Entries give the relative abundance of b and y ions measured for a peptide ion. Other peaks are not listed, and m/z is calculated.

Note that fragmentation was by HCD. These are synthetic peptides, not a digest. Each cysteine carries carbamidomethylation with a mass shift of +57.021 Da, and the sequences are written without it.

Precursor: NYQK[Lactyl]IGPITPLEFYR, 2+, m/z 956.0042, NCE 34
[175.12, 11] y1
[278.11, 9] b2
[338.18, 3] y2
[406.17, 26] b3
[485.25, 9] y3
[606.29, 24] b4
[719.37, 1] b5
[824.43, 19] y6
[925.48, 10] y7
[1135.61, 34] y9
[1192.64, 100] y10
[1305.72, 37] y11
[1505.84, 15] y12
[1633.89, 1] y13

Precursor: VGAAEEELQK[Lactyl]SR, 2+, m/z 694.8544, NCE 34
[157.10, 44] b2
[175.12, 19] y1
[228.13, 55] b3
[262.15, 25] y2
[299.17, 10] b4
[428.21, 5] b5
[462.27, 35] y3
[557.26, 2] b6
[581.29, 1] y9^2+
[590.33, 50] y4
[686.30, 4] b7
[703.41, 59] y5
[799.38, 1] b8
[832.45, 67] y6
[927.44, 1] b9
[961.49, 100] y7
[1090.54, 88] y8
[1161.57, 44] y9
[1232.61, 10] y10
[1289.63, 27] y11

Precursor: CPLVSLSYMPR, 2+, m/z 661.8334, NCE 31
[175.12, 39] y1
[258.09, 19] b2
[272.17, 30] y2
[371.17, 99] b3
[403.21, 12] y3
[427.22, 8] y7^2+
[470.24, 16] b4
[533.29, 1] y9^2+
[566.28, 10] y4
[581.82, 7] y10^2+
[653.31, 48] y5
[766.39, 24] y6
[853.42, 100] y7
[920.45, 1] b8
[952.49, 50] y8
[1051.50, 2] b9
[1065.58, 36] y9
[1162.63, 8] y10

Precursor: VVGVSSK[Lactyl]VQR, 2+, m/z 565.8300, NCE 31
[175.12, 56] y1
[199.14, 36] b2
[256.17, 34] b3
[303.18, 9] y2
[355.23, 4] b4
[388.72, 3] y6^2+
[402.25, 5] y3
[438.25, 5] y7^2+
[442.27, 1] b5
[466.76, 1] y8^2+
[478.77, 2] b9^2+
[602.36, 4] y4
[689.39, 10] y5
[776.43, 62] y6
[828.48, 1] b8
[875.49, 7] y7
[932.52, 100] y8
[956.54, 1] b9
[1031.58, 6] y9

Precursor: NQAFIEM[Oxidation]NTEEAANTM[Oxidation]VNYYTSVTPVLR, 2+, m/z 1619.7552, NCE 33
[175.12, 47] y1
[243.11, 68] b2
[314.15, 89] b3
[461.21, 37] b4
[484.32, 100] y4
[574.30, 9] b5
[585.37, 57] y5
[684.44, 16] y6
[771.47, 34] y7
[872.52, 32] y8
[1035.58, 43] y9
[1198.65, 19] y10
[1312.69, 27] y11
[1411.76, 12] y12
[1558.79, 9] y13

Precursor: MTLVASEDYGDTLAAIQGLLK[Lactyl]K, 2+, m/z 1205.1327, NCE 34
[147.11, 49] y1
[233.10, 68] b2
[346.18, 52] b3
[347.23, 100] y2
[445.25, 44] b4
[460.31, 40] y3
[630.42, 82] y5
[758.48, 47] y6
[871.56, 44] y7
[942.60, 54] y8
[1013.64, 75] y9
[1399.82, 31] y13

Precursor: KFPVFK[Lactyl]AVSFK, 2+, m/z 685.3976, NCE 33
[147.11, 14] y1
[276.17, 22] b2
[294.18, 11] y2
[381.21, 14] y3
[449.76, 2] y7^2+
[480.28, 13] y4
[547.82, 28] y9^2+
[551.32, 18] y5
[621.35, 6] y10^2+
[751.43, 15] y6
[819.48, 3] b6
[898.50, 54] y7
[997.57, 17] y8
[1076.61, 5] b9
[1094.62, 100] y9
[1241.69, 13] y10

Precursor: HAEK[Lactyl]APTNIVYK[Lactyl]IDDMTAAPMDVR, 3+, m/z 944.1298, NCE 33
[175.12, 39] y1
[209.10, 6] b2
[274.19, 100] y2
[338.15, 4] b3
[389.21, 8] y3
[517.77, 39] b9^2+
[538.26, 11] b4
[567.30, 10] b10^2+
[609.30, 47] b5
[617.31, 83] y5
[688.34, 51] y6
[748.89, 9] b12^2+
[759.38, 31] y7
[860.43, 38] y8
[921.44, 31] b8
[991.47, 22] y9
[1034.53, 39] b9
[1106.50, 12] y10
[1133.59, 46] b10
[1221.52, 50] y11
[1296.66, 37] b11
[1334.61, 26] y12
[1496.77, 14] b12
[1697.79, 7] y14

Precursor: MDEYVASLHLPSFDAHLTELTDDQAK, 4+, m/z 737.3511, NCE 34
[147.11, 100] y1
[218.15, 34] y2
[247.07, 59] b2
[346.21, 19] y3
[376.12, 42] b3
[461.24, 22] y4
[535.26, 31] y14^3+
[539.18, 17] b4
[635.82, 11] y11^2+
[671.34, 30] y12^2+
[790.39, 18] y7
[894.43, 21] y16^2+
[950.97, 24] y17^2+
[1019.50, 18] y18^2+
[1020.48, 96] y9
[1133.57, 37] y10
[1270.63, 11] y11

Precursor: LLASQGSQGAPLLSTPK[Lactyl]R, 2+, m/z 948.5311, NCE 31
[175.12, 25] y1
[227.18, 32] b2
[298.21, 12] b3
[375.24, 2] y2
[385.24, 5] b4
[472.29, 34] y3
[513.30, 6] b5
[570.32, 5] b6
[573.34, 21] y4
[657.36, 3] b7
[660.37, 34] y5
[756.41, 3] y14^2+
[773.45, 15] y6
[785.42, 4] b8
[799.93, 1] y15^2+
[835.45, 1] y16^2+
[842.44, 3] b9
[886.54, 3] y7
[913.47, 5] b10
[983.59, 100] y8
[1054.63, 12] y9
[1111.65, 38] y10
[1123.61, 1] b12
[1236.69, 1] b13
[1239.71, 14] y11
[1323.73, 1] b14
[1326.74, 10] y12
[1383.76, 26] y13
[1424.77, 1] b15
[1511.82, 3] y14
[1598.85, 2] y15
[1669.89, 2] y16

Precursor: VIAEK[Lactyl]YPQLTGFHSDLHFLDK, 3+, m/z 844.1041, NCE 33
[147.11, 48] y1
[213.16, 69] b2
[262.14, 10] y2
[284.20, 12] b3
[375.22, 10] y3
[522.29, 21] y4
[765.39, 25] y13^2+
[877.95, 100] y15^2+
[887.46, 17] y7
[959.48, 26] y16^2+
[974.49, 17] y8
[1111.55, 25] y9
[1159.58, 24] y19^2+
[1215.66, 26] b10
[1315.64, 26] y11
[1416.69, 33] y12
[1529.77, 9] y13
[1754.89, 15] y15

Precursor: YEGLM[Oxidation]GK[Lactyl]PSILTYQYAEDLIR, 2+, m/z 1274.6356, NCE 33
[175.12, 17] y1
[288.20, 3] y2
[293.11, 6] b2
[350.13, 12] b3
[401.29, 16] y3
[463.22, 4] b4
[516.31, 6] y4
[610.25, 3] b5
[645.36, 2] y5
[716.39, 6] y6
[867.39, 6] b7
[879.46, 10] y7
[1007.52, 8] y8
[1170.58, 15] y9
[1271.63, 20] y10
[1384.71, 23] y11
[1497.79, 6] y12
[1584.83, 5] y13
[1681.88, 100] y14
[1882.00, 2] y15
[1939.02, 9] y16